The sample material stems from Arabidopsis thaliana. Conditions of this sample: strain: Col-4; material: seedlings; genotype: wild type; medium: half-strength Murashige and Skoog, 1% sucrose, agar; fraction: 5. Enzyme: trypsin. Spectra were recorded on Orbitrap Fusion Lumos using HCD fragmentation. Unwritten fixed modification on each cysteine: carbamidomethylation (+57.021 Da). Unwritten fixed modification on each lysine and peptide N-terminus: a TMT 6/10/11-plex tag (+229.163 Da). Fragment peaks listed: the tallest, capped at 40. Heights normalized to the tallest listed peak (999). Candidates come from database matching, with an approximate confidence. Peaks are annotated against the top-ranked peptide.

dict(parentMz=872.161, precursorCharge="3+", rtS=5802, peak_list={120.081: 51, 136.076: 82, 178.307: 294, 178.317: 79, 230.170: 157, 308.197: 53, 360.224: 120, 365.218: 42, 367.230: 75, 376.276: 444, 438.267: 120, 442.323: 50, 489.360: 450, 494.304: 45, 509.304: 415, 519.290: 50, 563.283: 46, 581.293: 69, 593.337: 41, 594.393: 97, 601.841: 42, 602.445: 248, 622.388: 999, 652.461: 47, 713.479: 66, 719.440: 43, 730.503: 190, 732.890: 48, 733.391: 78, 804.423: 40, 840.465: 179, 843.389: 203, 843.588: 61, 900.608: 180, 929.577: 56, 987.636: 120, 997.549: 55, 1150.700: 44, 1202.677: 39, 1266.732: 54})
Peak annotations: 376.276 y1+; 489.360 y2+; 602.445 y3+; 730.503 y4+; 843.588 y5+; 900.608 y6+; 987.636 y7+; 1150.700 y8+; 367.230 b1+; 438.267 b2+; 509.304 b3+; 622.388 b4+; 719.440 b5+; 360.224 b5++; 929.577 b7+; 1202.677 b10+; 601.841 b10++; 732.890 b12++; 713.479 y4-NH3+; 594.393 a4+; 308.197 int. LPP; 365.218 int. PPLG; 581.293 int. PPLGSE; 120.081 immonium F; 136.076 immonium Y; 230.170 cleaved tag; 733.391 b12++ isotope
Match: HAALPPLGSEFDYSGLQIIK
Confidence in the match: very strong
Close rivals: n/a
Modifications: only the fixed ones | Chemical formula: C116[13C]8H194N26[15N]2O33 | Bond coverage: 15 of 19 | Measured neutral mass: 2613.461 Da